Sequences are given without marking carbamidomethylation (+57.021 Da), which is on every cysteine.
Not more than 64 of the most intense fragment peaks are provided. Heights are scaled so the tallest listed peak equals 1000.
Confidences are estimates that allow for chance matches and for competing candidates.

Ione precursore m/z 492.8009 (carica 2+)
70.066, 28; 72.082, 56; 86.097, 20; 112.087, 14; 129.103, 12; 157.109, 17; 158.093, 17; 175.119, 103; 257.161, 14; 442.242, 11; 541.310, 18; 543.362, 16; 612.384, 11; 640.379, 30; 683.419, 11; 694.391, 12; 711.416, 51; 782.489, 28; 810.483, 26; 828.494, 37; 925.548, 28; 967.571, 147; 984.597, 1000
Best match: RGVEVVAVR (confidence 0.99)
Chemical formula: C42H77N15O12
Explained intensity: 86%
Cleavages seen: 6 of 8
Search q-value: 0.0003
Protein match: 2,3,4,5-tetrahydropyridine-2,6-dicarboxylate N-succinyltransferase (dapD, A0ABY3Z979)
Organism: Streptomyces rimosus
Measured neutral mass: 983.587 Da
Matched peaks: {"imm(V)": 72.082, "imm(R-NH3)": 112.087, "y1-H2O": 157.109, "y1-NH3": 158.093, "y1": 175.119, "y2-NH3": 257.161, "b4": 442.242, "b5": 541.310, "y5": 543.362, "a6": 612.384, "b6": 640.379, "a7": 683.419, "b7-NH3": 694.391, "b7": 711.416, "a8": 782.489, "b8": 810.483, "y8": 828.494, "parent": 984.597}

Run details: The analysed material came from Streptomyces rimosus subsp. rimosus. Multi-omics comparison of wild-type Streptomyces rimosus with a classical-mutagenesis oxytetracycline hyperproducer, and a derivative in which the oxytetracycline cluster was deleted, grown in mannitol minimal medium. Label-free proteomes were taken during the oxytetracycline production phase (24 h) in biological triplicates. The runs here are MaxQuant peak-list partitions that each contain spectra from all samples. Sample details: material: cells. Protease for the digest: trypsin. The data come from Q Exactive HF. These are deconvoluted peaks, so an ion of higher charge, the precursor included, can appear at its 1+ m/z.